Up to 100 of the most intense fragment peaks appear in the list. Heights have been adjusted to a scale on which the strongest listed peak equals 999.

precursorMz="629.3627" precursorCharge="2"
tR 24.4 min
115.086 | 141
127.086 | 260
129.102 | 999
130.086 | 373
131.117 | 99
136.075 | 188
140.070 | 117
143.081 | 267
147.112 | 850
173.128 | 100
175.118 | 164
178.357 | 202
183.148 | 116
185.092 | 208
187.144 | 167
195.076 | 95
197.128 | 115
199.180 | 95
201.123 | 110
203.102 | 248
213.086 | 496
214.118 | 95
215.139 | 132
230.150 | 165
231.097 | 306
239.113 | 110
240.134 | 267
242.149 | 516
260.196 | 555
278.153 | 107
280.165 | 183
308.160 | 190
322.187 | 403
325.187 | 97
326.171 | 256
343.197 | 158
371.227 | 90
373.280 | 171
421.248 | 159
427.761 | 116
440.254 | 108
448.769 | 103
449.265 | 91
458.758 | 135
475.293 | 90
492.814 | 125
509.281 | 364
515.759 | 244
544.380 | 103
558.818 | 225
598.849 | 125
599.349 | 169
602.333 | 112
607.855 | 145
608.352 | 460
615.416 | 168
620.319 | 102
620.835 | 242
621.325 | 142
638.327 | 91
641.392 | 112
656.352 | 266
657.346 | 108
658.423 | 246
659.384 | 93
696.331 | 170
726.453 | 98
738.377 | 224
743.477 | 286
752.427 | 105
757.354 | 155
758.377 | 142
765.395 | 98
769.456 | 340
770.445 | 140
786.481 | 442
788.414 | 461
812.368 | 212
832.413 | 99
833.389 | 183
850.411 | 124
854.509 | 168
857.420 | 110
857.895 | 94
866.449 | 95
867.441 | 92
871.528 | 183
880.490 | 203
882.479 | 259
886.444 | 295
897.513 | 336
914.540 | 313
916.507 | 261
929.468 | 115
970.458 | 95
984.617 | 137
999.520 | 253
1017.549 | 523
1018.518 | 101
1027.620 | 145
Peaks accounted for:
| m/z | ion |
|---|---|
| 147.112 | y1 |
| 260.196 | y2 |
| 373.280 | y3 |
| 544.380 | y4 |
| 658.423 | y5 |
| 786.481 | y6 |
| 914.540 | y7 |
| 1027.620 | y8 |
| 231.097 | b2 |
| 129.102 | y1-H2O |
| 130.086 | y1-NH3 |
| 641.392 | y5-NH3 |
| 769.456 | y6-NH3 |
| 897.513 | y7-NH3 |
| 449.265 | y7-NH3++ |
| 213.086 | b2-H2O |
| 326.171 | b3-H2O |
| 696.331 | b6-H2O |
| 203.102 | a2 |
| 325.187 | TLQ-H2O internal |
| 343.197 | TLQ internal |
Possible peptides:
  ETLQQNK[Carbamyl]ILK - strong
Formula: C54H96N16O18 | Backbone bonds with an ion: 8 of 9 | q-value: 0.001 | Observed mass: 1256.711 Da

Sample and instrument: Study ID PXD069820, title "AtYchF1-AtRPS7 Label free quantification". Material from Arabidopsis thaliana was analysed. The digest was prepared with trypsin. Acquisition: HCD on Orbitrap Fusion Lumos.